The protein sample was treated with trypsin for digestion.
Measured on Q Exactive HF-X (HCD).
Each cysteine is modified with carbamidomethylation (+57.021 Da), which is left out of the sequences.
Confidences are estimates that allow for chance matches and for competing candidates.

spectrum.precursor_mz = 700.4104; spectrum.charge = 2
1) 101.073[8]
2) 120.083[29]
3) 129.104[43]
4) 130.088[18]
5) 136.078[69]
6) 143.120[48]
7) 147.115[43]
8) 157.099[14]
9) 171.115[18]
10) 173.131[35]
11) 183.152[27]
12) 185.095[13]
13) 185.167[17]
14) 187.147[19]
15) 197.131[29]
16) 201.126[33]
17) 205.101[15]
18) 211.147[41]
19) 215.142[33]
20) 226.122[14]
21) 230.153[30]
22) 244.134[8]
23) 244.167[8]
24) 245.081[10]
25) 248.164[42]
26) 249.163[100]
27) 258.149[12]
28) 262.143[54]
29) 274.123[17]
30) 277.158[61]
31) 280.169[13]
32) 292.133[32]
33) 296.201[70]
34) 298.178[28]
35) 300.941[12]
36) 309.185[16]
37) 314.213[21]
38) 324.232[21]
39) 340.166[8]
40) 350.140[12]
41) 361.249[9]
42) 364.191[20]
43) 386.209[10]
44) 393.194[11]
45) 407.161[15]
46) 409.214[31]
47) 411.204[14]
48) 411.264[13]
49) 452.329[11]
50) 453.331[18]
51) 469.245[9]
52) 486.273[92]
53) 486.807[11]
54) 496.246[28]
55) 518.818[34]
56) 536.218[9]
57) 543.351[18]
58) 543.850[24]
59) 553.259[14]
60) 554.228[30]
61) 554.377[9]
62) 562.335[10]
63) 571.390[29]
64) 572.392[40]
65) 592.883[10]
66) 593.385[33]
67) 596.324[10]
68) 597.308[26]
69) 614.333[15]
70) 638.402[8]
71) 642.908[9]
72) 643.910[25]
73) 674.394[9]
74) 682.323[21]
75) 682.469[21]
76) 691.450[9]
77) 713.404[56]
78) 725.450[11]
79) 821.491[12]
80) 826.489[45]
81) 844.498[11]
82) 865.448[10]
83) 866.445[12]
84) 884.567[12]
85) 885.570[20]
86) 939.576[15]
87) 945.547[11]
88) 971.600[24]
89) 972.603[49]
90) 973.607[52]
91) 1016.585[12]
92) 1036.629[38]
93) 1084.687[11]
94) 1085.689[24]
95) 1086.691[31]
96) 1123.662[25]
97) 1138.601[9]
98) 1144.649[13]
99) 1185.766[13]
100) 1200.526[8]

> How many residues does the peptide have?
12 residues long.

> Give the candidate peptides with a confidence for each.
YLSPLIVQPNQK (very high, 99%)

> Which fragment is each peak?
101.073 immonium Q
129.104 y1-18
130.088 y1-17
136.078 immonium Y
147.115 y1
249.163 a2
258.149 y2-17
277.158 b2
280.169 internal LSP-18
298.178 internal LSP
324.232 internal PLI
340.166 internal QPN
364.191 b3
411.264 internal LSPL
469.245 y4-17
486.273 y4
518.818 y9(2+)
562.335 y10(2+)
597.308 y5-17
614.333 y5
713.404 y6
826.489 y7
939.576 y8
1036.629 y9
1123.662 y10

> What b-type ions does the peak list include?
b2 and b3.

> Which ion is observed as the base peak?
Ion: a2. m/z: 249.163. Corresponds to the first 2 residues (YL), charge 1+, minus CO.

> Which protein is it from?
DUF1836 domain-containing protein (MX635_07185, A0AAW8RD90, Carnobacterium divergens), residues 44 to 55 (other genes whose proteins hold it: 1).